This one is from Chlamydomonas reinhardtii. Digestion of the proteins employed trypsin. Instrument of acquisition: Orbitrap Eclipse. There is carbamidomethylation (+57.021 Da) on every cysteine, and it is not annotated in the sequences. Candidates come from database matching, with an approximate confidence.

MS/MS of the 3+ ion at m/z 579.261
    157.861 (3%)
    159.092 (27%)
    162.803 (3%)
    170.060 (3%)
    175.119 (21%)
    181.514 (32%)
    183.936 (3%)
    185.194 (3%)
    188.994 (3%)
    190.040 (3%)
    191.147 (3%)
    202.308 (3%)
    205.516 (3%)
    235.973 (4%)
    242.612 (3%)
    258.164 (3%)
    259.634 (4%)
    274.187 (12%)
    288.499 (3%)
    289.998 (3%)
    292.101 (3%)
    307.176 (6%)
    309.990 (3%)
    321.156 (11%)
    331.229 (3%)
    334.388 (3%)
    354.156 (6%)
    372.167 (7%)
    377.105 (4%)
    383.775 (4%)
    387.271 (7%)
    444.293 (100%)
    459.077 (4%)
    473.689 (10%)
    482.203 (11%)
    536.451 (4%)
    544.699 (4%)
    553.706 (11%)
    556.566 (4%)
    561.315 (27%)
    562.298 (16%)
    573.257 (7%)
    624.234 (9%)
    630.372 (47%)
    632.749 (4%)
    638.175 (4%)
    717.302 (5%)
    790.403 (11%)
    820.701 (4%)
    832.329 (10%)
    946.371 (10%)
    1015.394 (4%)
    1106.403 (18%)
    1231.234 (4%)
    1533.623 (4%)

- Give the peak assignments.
  - y1 +R, 175.12
- y2 +V, 274.19
- y3 +I, 387.27
- y4 +G, 444.29
- y5 +W, 630.37
- y6 +C, 790.40
- b3 +SFH, 372.17
- b6 +VDM, 717.30
- b7 +D, 832.33
- b8 +N, 946.37
- b8(2+), 473.69
- b9 +C, 1106.40
- b9(2+), 553.71
- y5-NH3(2+), 307.18
- b3-H2O, 354.16
- b9-H2O(2+), 544.70
- parent-H2O(3+), 573.26
- imm(W), 159.09

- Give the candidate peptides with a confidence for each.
  SFHVDMDNCWGIVR
Probability correct: 0.99

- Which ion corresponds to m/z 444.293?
  Peak m/z 444.293 -> y4: the last 4 residues (GIVR), charge 1+.

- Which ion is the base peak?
  At m/z 444.293: y4, corresponding to the last 4 residues (GIVR), charge 1+.

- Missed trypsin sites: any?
  None were missed.